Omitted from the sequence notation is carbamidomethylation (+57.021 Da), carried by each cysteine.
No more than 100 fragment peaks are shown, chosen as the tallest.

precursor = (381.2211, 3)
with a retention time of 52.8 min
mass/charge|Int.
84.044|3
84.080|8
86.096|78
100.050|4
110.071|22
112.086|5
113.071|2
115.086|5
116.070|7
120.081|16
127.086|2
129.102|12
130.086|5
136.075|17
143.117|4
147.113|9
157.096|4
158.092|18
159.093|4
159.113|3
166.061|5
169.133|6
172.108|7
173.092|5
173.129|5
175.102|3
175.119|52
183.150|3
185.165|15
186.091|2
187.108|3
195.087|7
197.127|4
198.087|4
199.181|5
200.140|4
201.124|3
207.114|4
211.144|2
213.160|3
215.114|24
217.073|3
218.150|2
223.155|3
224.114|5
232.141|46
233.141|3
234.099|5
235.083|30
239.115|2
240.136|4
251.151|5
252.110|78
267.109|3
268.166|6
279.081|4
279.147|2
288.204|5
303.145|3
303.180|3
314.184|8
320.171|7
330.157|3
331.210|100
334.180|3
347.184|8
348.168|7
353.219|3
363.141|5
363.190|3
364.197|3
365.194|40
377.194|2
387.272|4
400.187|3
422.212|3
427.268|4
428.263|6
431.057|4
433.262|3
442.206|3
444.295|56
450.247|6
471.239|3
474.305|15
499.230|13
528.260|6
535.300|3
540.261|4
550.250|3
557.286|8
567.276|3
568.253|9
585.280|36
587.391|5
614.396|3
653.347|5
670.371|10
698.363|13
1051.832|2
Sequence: NHLYGLLVGR
Est. probability: 0.99
Modified residues: none; Mass error: +1.0 ppm; Intensity explained: 72%; From protein: RRM domain-containing protein (TGME49_206670, S8F8N1); Residues: 1035-1044; Species: Toxoplasma gondii; Order taken from the database: N1-H2
What each peak is: 331.210 y3; 86.096 imm. L/I; 252.110 b2; 444.295 y4; 175.119 y1; 232.141 y2; 365.194 b3; 585.280 b5; 235.083 b2-NH3; 215.114 y2-NH3; 110.071 imm. H; 158.092 y1-NH3; 136.075 imm. Y; 185.165 internal LV-CO; 698.363 b6; 129.102 internal VG-CO; 670.371 a6; 568.253 b5-NH3; 314.184 y3-NH3; 347.184 b3-H2O; 557.286 a5; 348.168 b3-NH3; 528.260 b4; 251.151 internal HL; 224.114 a2; 234.099 b2-H2O; 112.086 imm. R-NH3; 157.096 internal VG; 427.268 y4-NH3; 213.160 internal LV; 614.396 y6; 471.239 internal HLYG; 223.155 internal HL-CO

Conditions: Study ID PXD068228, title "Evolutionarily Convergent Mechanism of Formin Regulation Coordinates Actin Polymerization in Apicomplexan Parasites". Origin (species): Toxoplasma gondii ME49. Conditions of this sample: strain: ME49; extract: in-gel tryptic digest. Proteins were proteolysed with trypsin. Measurements were performed with Orbitrap Eclipse as the instrument.